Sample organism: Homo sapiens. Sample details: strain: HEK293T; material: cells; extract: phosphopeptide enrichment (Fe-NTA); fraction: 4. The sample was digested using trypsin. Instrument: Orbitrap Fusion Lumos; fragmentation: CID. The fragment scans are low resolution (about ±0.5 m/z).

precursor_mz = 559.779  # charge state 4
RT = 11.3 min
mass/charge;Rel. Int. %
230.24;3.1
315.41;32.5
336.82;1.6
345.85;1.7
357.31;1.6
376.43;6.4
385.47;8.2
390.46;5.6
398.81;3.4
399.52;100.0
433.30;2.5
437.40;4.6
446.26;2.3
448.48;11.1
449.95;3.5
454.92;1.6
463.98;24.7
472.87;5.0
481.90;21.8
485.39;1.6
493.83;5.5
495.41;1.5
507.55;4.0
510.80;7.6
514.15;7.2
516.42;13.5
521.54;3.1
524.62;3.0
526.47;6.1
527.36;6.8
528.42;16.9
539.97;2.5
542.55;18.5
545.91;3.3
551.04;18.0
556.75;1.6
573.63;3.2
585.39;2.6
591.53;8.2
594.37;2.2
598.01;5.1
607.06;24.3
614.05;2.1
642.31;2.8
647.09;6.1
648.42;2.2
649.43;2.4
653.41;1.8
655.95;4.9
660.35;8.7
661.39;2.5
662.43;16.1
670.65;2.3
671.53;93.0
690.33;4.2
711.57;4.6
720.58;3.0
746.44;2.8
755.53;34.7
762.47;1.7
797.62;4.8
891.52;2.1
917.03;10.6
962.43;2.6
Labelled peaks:
| m/z | ion |
|---|---|
| 376.43 | y1 +K[+229.1629] |
| 315.41 | y3++ +PR |
| 448.48 | y5++ +VS[+79.9663] |
| 591.53 | y9++ |
| 655.95 | y10++ +E |
| 660.35 | b4 |
| 463.98 | b6++ +HE |
| 528.42 | b7++ +E |
| 585.39 | b9++ +GG |
| 671.53 | b11++ +GD |
| 542.55 | y9-H3PO4++ |
| 607.06 | y10-H3PO4++ |
| 662.43 | b11-H2O++ |
| 755.53 | b13-H3PO4++ |
| 399.52 | b5++ or y5-H3PO4++ |
| 661.39 | b4 iso1 |
Top candidate: [+229.1629]-EITSHEEGGGDVS[+79.9663]PRK[+229.1629] 99%
Chemical formula: C85[13C]8H153N24[15N]2O35P
Theoretical neutral mass: 2235.0938 Da
Backbone bonds with an ion: 7 of 15
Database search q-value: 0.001
From protein: Isoform 3 of Ligand-dependent corepressor (LCOR, Q96JN0-3)
Order taken from the database: E1-S4, H5-E6, G10-D11, V12-S13, P14-R15